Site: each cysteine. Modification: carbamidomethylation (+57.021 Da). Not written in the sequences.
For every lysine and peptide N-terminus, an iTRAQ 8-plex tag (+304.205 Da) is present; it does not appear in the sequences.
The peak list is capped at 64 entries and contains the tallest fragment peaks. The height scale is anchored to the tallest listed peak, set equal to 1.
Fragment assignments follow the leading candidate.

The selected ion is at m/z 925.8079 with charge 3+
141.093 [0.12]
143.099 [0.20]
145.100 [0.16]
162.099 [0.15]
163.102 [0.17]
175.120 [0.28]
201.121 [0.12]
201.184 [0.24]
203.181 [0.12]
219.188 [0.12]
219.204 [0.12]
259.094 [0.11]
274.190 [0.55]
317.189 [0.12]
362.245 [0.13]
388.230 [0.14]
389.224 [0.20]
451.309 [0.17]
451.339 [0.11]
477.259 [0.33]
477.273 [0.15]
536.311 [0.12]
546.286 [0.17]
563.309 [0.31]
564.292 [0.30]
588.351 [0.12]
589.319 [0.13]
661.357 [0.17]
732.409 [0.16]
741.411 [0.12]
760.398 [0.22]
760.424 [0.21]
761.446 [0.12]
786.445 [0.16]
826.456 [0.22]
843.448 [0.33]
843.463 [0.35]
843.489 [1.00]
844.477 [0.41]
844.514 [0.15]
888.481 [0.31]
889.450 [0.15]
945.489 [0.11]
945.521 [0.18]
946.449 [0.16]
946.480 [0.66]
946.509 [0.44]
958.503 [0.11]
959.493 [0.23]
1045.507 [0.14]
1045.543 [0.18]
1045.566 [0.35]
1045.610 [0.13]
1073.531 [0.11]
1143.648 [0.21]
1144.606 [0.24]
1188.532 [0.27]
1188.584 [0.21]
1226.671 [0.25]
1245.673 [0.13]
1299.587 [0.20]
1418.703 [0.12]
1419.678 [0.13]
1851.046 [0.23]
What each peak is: [(175.12, "y1 +R"), (274.19, "y2 +V"), (388.23, "y3 +N"), (588.35, "y5 +TV"), (786.45, "y7 +PT"), (843.46, "y8 +G"), (958.50, "y9 +N(+0.98)"), (1073.53, "y10 +D"), (1188.53, "y11 +D"), (477.26, "b2 +GN(+0.98)"), (564.29, "b3 +S"), (661.36, "b4 +P"), (760.42, "b5 +V"), (889.45, "b6 +E"), (946.48, "b7 +G"), (1045.54, "b8 +V"), (1144.61, "b9 +V"), (1245.67, "b10 +T"), (826.46, "y8-NH3"), (1299.59, "y12-NH3"), (546.29, "b3-H2O")]
Match: GN(+0.98)SPVEGVVTLTQDDN(+0.98)GPTTVNVR (0.98)
Theoretical neutral mass: 2774.3877 Da
Mass error: +5.1 ppm
Cleavages seen: 18 of 23
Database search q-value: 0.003
Neutral mass: 2774.402 Da

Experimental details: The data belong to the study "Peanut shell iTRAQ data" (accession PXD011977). Source organism: Arachis hypogaea. Sample details: run type: fraction series; material: shell; extract: high-pH reversed-phase peptide fraction; itraq channels: mixed treatment conditions. enzyme=trypsin. The peptides were measured on TripleTOF 5600.